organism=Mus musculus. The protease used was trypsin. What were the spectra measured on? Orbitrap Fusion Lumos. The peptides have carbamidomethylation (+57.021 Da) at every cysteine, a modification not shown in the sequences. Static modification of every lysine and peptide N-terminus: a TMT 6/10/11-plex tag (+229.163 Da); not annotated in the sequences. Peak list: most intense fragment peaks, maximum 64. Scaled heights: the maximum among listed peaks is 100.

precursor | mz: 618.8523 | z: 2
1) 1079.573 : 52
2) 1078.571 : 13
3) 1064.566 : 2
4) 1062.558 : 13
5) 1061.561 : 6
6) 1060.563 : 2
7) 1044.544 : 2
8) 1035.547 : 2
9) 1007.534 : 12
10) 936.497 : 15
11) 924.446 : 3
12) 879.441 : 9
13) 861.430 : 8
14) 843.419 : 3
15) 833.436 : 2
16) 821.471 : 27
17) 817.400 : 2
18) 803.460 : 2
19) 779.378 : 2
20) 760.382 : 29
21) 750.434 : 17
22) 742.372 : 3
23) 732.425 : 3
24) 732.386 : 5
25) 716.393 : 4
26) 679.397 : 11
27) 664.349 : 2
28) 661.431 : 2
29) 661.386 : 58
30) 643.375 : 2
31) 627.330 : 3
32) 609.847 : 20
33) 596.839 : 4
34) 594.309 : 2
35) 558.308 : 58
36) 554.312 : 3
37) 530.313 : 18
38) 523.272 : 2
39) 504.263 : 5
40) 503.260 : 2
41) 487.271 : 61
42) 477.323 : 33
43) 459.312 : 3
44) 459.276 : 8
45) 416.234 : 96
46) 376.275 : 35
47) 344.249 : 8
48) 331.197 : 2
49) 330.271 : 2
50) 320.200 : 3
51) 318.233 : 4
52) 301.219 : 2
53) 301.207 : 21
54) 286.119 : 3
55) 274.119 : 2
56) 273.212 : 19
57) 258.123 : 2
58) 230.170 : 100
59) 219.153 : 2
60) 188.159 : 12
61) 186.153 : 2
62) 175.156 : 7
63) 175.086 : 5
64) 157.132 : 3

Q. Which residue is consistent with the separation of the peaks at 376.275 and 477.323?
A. That is a gap of 101.048, so it matches threonine (T) (residue mass 101.048).

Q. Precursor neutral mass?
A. Applying (m/z − 1.00728) × 2 yields 1235.690 Da.

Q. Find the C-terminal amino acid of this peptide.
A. K = lysine.

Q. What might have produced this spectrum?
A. ADAAW[+15.9949]TK
Reliability: 0.90
Next best: none

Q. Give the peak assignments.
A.
- 376.28: y1
- 477.32: y2
- 679.40: y3
- 750.43: y4
- 821.47: y5
- 936.50: y6
- 301.21: b1
- 416.23: b2
- 487.27: b3
- 558.31: b4
- 760.38: b5
- 861.43: b6
- 459.31: y2-H2O
- 661.39: y3-H2O
- 732.43: y4-H2O
- 803.46: y5-H2O
- 742.37: b5-H2O
- 843.42: b6-H2O
- 273.21: a1
- 459.28: a3
- 530.31: a4
- 732.39: a5
- 833.44: a6
- 609.85: prec-H2O++
- 274.12: internal AW[+15.9949]
- 230.17: cleaved tag